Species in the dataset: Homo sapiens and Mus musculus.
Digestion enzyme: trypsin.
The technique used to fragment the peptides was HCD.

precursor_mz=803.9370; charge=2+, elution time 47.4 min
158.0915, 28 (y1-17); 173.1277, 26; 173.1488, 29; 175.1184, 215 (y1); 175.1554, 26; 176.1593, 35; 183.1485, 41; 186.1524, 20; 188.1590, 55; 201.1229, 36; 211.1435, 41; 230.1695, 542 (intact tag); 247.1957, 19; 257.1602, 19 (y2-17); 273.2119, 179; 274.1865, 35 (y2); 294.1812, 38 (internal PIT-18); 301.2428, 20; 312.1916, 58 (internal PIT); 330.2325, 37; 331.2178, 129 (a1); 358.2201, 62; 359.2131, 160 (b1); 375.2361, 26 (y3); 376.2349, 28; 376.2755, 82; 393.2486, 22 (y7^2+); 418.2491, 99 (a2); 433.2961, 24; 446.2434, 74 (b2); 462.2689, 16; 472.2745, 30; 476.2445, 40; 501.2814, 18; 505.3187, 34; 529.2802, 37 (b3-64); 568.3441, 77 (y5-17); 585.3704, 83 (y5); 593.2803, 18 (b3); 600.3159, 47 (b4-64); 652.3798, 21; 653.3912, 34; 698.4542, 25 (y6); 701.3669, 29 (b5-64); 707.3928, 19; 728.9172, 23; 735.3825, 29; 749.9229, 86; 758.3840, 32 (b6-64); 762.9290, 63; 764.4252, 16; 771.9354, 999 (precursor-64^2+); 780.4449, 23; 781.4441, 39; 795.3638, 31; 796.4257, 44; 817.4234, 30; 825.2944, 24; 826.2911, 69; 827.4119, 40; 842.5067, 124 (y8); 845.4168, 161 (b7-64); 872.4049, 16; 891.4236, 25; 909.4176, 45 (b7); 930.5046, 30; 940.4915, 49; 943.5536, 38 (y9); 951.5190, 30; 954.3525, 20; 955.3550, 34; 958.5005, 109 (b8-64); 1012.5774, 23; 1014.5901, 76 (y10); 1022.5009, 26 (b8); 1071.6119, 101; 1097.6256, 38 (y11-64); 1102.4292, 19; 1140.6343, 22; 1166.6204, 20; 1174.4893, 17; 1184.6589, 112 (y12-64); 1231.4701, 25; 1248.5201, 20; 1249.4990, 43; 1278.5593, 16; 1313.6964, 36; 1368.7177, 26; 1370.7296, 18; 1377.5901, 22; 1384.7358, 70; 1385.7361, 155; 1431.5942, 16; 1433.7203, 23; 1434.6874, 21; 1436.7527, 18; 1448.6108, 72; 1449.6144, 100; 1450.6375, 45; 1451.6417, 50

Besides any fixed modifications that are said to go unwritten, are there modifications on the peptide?
Yes, the peptide bears a TMT 6/10/11-plex tag on the N-terminus and oxidation on M3.

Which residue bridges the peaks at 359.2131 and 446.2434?
Difference 87.0303, in line with serine (S) (residue mass 87.0320).

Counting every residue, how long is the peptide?
13 residues in total.

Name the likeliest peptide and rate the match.
(tmt)-ESM(ox)ATGSIPITVR (0.99)

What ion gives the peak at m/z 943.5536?
You are looking at y9 at m/z 943.5536, which corresponds to the last 9 residues (TGSIPITVR), charge 1+.

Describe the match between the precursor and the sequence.
The calculated m/z is 803.9372, so the error is -0.3 ppm.

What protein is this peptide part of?
DNA replication licensing factor MCM2 (MCM2, P49736, Homo sapiens), residues 753 to 765; it is shared, with other genes numbering 1.

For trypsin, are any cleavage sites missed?
There are none.